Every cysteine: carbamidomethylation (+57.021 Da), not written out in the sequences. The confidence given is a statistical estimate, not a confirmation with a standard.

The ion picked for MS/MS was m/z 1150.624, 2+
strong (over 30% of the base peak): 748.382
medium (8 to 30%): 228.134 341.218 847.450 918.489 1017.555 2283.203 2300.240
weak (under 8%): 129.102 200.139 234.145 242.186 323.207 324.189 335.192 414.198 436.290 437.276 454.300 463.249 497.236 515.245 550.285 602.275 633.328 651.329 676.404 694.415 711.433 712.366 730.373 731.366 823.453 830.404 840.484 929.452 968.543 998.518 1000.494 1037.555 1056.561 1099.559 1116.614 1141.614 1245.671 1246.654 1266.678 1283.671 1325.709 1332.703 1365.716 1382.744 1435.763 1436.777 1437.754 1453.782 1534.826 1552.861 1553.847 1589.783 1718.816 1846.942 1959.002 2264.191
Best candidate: QVLLKEEQSEVVAVPTSQTSK 0.99
Theoretical neutral mass: 2299.2271 Da
Matched intensity: 85%
Bond coverage: 18 of 20
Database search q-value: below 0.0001
Protein match: Titin (Ttn, A2ASS6)
Order not fixed by the main ion series: Q1-V2, S20-K21
Assigned peaks: 129.10 y1-H2O | 200.14 a2 | 228.13 b2 | 234.15 y2 | 242.19 int LK | 323.21 b3-H2O | 324.19 b3-NH3 | 335.19 y3 | 341.22 b3 | 414.20 int PTSQ | 436.29 b4-H2O | 437.28 b4-NH3 | 454.30 b4 | 463.25 y4 | 515.25 int KEEQ | 550.29 y5 | 602.28 int PTSQTS | 633.33 y6-H2O | 651.33 y6 | 694.42 b6-NH3 | 711.43 b6 | 730.37 y7-H2O | 731.37 y7-NH3 | 748.38 y7 | 823.45 b7-NH3 | 840.48 b7 | 847.45 y8 | 918.49 y9 | 968.54 b8 | 1017.56 y10 | 1037.56 b9-H2O | 1116.61 y11 | 1141.61 parent-H2O^2 | 1245.67 y12 | 1266.68 b11-NH3 | 1283.67 b11 | 1332.70 y13 | 1365.72 b12-NH3 | 1382.74 b12 | 1435.76 b13-H2O | 1436.78 b13-NH3 | 1453.78 b13 | 1534.83 b14-H2O | 1552.86 b14 | 1589.78 y15 | 1718.82 y16 | 1846.94 y17 | 2300.24 parent

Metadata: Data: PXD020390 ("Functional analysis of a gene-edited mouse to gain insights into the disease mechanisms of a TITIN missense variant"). Source species: Mus musculus. The sample: material: heart. Peptides were produced with trypsin as the protease. Spectrometer: Q Exactive.